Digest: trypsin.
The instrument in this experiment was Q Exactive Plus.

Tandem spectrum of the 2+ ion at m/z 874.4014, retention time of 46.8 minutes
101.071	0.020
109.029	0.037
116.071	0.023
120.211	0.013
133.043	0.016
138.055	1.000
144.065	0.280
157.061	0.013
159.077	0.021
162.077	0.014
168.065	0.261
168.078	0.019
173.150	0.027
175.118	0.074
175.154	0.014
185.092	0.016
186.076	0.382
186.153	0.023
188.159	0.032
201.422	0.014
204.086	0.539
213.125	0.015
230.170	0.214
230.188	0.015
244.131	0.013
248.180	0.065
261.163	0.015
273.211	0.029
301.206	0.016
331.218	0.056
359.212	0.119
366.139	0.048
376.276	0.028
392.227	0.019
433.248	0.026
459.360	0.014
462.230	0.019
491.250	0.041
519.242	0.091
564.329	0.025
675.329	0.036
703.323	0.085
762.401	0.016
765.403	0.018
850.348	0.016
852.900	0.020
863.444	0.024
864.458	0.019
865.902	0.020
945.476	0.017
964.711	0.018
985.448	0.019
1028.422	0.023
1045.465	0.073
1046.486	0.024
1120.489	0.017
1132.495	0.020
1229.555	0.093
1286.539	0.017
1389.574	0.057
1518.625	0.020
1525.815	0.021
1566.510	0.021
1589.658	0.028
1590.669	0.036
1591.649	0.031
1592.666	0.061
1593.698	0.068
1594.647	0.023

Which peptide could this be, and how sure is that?
1. (+229.16)-EC(+57.02)PSPPTC(+57.02)QTGER | 99%

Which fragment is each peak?
y1 +R 175.118 | y4 +TGE 462.230 | y9 1045.465 | y10 +S 1132.495 | y11 +P 1229.555 | y12 +C(+57.02) 1389.574 | b1 +(+229.16)-E 359.212 | b2 +C(+57.02) 519.242 | b4 +PS 703.323 | a1 331.218 | a2 491.250 | a4 675.329 | imm(Q) 101.071 | imm(C(cam)) 133.043 | tag ion 230.170

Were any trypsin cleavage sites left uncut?
None were missed.